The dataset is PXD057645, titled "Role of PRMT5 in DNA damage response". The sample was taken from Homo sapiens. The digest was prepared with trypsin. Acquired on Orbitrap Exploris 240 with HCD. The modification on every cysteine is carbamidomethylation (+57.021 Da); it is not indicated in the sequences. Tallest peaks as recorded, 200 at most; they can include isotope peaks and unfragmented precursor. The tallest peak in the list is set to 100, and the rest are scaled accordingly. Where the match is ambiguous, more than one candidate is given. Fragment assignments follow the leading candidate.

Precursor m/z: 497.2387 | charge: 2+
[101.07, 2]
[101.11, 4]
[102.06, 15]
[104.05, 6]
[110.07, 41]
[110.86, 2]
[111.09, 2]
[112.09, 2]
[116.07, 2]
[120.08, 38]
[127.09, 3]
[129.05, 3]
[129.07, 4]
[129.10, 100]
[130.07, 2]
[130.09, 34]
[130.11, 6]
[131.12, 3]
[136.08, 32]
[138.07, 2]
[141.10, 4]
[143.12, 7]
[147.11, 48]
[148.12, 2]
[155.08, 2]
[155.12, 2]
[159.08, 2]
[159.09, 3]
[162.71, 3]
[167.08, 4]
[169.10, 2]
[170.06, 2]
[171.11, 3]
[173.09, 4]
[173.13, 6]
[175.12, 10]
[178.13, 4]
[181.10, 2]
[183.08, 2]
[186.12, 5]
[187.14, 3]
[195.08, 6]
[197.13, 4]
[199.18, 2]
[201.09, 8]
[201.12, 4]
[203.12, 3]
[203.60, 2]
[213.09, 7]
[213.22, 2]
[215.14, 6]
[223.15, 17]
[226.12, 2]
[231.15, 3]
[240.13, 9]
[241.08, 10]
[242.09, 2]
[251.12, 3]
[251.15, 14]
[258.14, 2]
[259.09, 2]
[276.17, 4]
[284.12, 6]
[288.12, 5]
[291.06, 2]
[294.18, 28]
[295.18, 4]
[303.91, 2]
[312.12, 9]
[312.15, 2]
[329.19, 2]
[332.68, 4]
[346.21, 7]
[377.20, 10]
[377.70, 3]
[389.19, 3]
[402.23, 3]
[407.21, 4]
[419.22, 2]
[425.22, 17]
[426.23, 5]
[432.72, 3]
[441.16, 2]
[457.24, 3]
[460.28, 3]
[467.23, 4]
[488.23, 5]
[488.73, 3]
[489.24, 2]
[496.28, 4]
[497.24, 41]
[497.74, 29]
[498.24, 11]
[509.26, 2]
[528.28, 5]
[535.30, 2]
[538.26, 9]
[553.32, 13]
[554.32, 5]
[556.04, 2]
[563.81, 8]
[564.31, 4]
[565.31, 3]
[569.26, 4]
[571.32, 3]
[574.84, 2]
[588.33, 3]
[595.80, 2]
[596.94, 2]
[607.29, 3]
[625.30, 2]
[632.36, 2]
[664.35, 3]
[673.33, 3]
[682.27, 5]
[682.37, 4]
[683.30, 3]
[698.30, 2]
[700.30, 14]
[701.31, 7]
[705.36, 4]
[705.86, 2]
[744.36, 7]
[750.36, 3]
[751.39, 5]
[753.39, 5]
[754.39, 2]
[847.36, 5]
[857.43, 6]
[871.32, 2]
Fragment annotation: 101.07 (imm. Q); 101.11 (imm. K); 102.06 (imm. E); 104.05 (imm. M); 120.08 (imm. F); 129.10 (y1-H2O); 130.09 (y1-NH3); 130.11 (y1-H2O iso1); 147.11 (y1); 148.12 (y1 iso1); 213.09 (a2); 241.08 (b2); 242.09 (b2 iso1); 276.17 (y2-H2O); 284.12 (a3); 294.18 (y2); 295.18 (y2 iso1); 312.12 (b3); 332.68 (y5-H2O++); 377.20 (y6++); 377.70 (y6++ iso1); 389.19 (internal-EKM); 407.21 (y3-H2O); 425.22 (y3); 426.23 (y3 iso1); 432.72 (y7-H2O++); 441.16 (b4); 488.23 (p-H2O++); 497.24 (p++); 497.74 (p++ iso1); 498.24 (p++ iso2); 535.30 (y4-H2O); 553.32 (y4); 554.32 (y4 iso1); 569.26 (b5); 664.35 (y5-H2O); 700.30 (b6); 753.39 (y6); 754.39 (y6 iso1); 847.36 (b7)
Candidate: (-17.03)-QEAEKMFK (near certain)
Mods: cyclisation to pyroglutamate on the N-terminus; Chemical formula: C44H68N10O14S; Error: -0.9 ppm; Cleavages seen: 6 of 7; Source protein: U2 small nuclear ribonucleoprotein A' (SNRPA1, P09661); Protein positions: 156-163; Organism: Homo sapiens; Neutral mass: 992.463 Da